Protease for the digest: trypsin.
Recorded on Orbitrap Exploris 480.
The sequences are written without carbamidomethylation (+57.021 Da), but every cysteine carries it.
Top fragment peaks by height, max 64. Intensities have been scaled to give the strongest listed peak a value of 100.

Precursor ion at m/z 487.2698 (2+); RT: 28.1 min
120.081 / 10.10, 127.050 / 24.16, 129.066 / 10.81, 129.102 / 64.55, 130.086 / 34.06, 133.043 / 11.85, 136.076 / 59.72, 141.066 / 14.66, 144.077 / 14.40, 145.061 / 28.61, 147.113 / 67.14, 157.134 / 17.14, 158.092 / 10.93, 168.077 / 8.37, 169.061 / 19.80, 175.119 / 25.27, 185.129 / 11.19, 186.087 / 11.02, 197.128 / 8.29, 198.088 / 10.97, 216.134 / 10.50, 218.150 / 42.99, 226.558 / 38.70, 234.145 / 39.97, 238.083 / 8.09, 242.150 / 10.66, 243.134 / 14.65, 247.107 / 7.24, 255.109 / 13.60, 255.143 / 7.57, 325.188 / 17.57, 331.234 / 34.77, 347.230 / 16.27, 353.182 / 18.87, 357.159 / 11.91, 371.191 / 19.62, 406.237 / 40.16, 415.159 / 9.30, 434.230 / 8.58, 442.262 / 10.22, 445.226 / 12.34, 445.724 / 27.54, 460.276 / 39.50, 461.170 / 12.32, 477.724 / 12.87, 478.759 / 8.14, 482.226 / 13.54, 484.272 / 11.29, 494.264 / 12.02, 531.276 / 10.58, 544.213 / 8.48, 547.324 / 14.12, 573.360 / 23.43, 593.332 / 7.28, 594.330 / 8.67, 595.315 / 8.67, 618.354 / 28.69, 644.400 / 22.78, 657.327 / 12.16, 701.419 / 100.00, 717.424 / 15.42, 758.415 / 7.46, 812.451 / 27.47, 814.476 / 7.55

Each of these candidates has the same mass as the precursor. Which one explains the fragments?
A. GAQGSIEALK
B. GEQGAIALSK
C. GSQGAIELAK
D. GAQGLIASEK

C fits best. Count the b and y ions that match: 6 for A, 3 for B, 8 for C and 4 for D.

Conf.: high, 99%
Ion assignments: y1 = 147.113, y2 = 218.150, y3 = 331.234, y4 = 460.276, y5 = 573.360, y6 = 644.400, y7 = 701.419, b2 = 145.061, y1-H2O = 129.102, y1-NH3 = 130.086, y4-H2O = 442.262, y8-NH3 = 812.451, y8-H2O^2 = 406.237, b2-H2O = 127.050, b3-H2O = 255.109, precursor-NH3^2 = 478.759, internal GAI = 242.150, internal GAIE = 371.191